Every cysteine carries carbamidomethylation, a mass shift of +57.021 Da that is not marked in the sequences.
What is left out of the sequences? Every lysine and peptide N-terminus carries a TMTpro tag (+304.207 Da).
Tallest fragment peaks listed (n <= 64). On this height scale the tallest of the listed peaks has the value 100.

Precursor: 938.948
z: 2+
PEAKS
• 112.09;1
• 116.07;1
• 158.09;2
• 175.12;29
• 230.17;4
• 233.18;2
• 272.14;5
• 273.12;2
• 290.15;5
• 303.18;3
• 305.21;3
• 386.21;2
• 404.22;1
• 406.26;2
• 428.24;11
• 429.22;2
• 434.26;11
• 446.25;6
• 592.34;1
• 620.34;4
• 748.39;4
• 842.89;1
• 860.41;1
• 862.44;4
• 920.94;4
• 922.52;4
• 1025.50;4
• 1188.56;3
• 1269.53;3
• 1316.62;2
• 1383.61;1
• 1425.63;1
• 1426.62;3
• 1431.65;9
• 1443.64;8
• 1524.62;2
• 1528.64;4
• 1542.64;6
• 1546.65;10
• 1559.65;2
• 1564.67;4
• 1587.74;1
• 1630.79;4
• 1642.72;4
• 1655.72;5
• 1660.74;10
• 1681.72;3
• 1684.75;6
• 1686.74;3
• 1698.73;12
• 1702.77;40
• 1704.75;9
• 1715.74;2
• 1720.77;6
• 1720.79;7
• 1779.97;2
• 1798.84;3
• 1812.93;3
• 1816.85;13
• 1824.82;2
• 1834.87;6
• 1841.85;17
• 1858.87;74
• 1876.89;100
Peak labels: 1876.89 (p), 1702.77 (b10), 175.12 (y1), 428.24 (y3-H2O), 434.26 (b1), 1431.65 (b8), 1443.64 (y10), 446.25 (y3), 290.15 (y2), 272.14 (y2-H2O), 748.39 (b3), 1025.50 (b5), 862.44 (b4), 620.34 (b2), 1426.62 (y10-NH3), 1188.56 (b6), 305.21 (intact tag), 429.22 (y3-NH3), 406.26 (a1), 273.12 (y2-NH3), 158.09 (y1-NH3), 1316.62 (b7), 1425.63 (y10-H2O), 592.34 (a2), 112.09 (imm(R-NH3)), 842.89 (b10-H2O++), 1587.74 (b9)
Suggested sequence: EWQNYYQDRDR, secure, 99%
Calculated mass: 1875.8825 Da | Intensity explained: 52% | Bonds covered: 10 of 10 | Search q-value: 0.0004 | Stretches of unproven order: none

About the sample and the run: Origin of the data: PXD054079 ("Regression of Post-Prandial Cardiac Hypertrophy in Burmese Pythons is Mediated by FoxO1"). This one is from Python bivittatus. Conditions of this sample: material: heart ventricle tissue; mixed: pooled feeding timepoints (TMT multiplex). Digestion protease: trypsin. Acquisition instrument: Q Exactive HF-X. Multiply charged fragments may be listed at their singly charged m/z, since the data were charge-deconvoluted.